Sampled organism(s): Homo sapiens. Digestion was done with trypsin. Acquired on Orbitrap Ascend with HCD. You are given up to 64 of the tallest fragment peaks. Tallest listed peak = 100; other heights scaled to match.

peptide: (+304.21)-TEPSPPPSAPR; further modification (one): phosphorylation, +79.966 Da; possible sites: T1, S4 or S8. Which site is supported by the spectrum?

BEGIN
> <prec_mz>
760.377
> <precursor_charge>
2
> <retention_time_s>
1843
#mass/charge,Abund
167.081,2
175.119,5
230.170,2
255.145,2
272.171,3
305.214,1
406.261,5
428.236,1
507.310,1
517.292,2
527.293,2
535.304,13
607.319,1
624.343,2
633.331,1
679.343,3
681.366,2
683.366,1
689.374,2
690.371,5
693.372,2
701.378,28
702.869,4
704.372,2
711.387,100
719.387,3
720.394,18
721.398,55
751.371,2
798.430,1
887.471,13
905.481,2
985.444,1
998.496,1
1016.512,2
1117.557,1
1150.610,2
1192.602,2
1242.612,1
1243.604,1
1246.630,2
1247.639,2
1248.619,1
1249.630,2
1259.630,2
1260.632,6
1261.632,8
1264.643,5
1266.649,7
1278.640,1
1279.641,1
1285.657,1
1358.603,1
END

With the modification on S4 there is a fit to b1 at 406.261, b2 at 535.304 and y9 at 985.444; with it on T1 there is not. The ion evidence from y5 at 527.293, y6 at 624.343 and y7 at 721.398 matches a modified S4 and not a modification on S8. Modified at S4: (+304.21)-TEPS(+79.97)PPPSAPR.

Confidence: almost certain
Fragment annotation: {"711.387": "p-H3PO4++", "721.398": "y7", "701.378": "b4-H3PO4", "535.304": "b2", "887.471": "y9-H3PO4", "175.119": "y1", "406.261": "b1", "272.171": "y2", "255.145": "y2-NH3", "1016.512": "y10-H3PO4", "751.371": "p-H2O++", "1150.610": "b9-H3PO4", "517.292": "b2-H2O", "704.372": "y7-NH3", "624.343": "y6", "527.293": "y5", "507.310": "a2", "607.319": "y6-NH3", "985.444": "y9", "305.214": "intact tag", "798.430": "b5-H3PO4"}